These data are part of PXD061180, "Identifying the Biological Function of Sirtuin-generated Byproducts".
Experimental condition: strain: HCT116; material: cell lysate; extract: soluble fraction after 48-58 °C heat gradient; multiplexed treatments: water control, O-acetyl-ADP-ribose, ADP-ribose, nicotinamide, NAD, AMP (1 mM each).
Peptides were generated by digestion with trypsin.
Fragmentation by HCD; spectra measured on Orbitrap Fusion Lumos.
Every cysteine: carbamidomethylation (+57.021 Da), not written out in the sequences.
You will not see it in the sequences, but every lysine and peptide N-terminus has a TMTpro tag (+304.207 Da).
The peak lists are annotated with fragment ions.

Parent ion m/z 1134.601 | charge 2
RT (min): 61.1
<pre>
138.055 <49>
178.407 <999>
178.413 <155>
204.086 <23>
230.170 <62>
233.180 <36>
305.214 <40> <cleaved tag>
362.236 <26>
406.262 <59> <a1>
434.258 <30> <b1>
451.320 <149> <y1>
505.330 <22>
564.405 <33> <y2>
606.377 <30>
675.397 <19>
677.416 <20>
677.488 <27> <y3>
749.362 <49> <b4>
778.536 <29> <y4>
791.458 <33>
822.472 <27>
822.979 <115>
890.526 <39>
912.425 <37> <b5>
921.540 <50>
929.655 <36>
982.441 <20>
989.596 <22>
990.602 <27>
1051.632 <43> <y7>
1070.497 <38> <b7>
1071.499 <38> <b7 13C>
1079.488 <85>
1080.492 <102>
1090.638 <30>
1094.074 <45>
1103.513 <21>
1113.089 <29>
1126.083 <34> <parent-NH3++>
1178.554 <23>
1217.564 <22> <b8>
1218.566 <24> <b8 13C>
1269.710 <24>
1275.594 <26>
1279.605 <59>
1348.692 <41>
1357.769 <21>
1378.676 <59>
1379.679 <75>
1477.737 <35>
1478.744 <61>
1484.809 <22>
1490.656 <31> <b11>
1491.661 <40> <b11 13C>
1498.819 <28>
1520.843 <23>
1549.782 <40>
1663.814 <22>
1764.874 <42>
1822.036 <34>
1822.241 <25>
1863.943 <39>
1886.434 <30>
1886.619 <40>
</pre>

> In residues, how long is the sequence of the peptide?
It contains 15 residues.

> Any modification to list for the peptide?
None to report.

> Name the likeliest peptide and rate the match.
EEADYSAFGTDTLIK
Probability: 99%
Also possible: nothing close

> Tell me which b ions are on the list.
b1, b4, b5, b7, b8 and b11.

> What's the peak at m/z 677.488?
The peak at m/z 677.488 belongs to y3, i.e. the last 3 residues (LIK), charge 1+.